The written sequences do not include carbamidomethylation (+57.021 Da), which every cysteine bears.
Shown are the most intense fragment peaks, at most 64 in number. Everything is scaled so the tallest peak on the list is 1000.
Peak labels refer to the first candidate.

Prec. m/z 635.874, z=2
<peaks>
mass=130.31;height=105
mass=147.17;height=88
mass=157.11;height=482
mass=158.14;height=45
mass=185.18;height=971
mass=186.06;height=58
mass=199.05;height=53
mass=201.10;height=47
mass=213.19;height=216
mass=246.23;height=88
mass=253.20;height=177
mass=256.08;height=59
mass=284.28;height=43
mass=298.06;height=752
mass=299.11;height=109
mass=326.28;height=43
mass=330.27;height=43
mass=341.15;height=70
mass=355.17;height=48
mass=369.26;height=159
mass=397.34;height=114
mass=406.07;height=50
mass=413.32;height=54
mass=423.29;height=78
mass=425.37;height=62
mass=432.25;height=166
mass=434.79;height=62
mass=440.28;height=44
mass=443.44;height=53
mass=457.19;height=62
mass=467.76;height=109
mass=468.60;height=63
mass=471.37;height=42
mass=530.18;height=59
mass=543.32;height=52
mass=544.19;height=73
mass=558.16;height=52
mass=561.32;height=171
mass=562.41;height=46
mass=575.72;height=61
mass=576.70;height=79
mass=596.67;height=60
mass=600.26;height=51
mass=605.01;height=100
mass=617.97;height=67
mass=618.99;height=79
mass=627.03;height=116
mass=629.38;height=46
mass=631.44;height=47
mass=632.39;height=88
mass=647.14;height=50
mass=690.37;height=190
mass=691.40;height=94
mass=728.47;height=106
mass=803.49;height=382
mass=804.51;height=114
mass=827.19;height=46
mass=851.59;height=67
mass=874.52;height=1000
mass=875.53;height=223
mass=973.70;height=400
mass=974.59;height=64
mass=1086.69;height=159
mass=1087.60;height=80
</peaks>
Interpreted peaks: 147.17 -> y(1) | 246.23 -> y(2) | 432.25 -> y(3) | 561.32 -> y(4) | 690.37 -> y(5) | 803.49 -> y(6) | 874.52 -> y(7) | 973.70 -> y(8) | 1086.69 -> y(9) | 185.18 -> b(2) | 298.06 -> b(3) | 397.34 -> b(4) | 543.32 -> y(4)-H2O | 157.11 -> a(2) | 369.26 -> a(4) | 627.03 -> prec-H2O++ | 562.41 -> y(4) iso1 | 691.40 -> y(5) iso1 | 804.51 -> y(6) iso1 | 875.53 -> y(7) iso1 | 974.59 -> y(8) iso1 | 1087.60 -> y(9) iso1
Match: ALLVALEEWVK (0.99)
Modifications: none | Share of listed intensity explained: 67% | Order taken from the database: A1-L2

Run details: The sample under study is from Methylorubrum extorquens PA1. Conditions of this sample: strain: PA1; material: bacterial cells; setting: in planta (Arabidopsis thaliana phyllosphere). Proteins were cut into peptides with trypsin. How were the spectra acquired? On Orbitrap Fusion, using HCD. Fragment masses are of low resolution, good to about 0.5 m/z.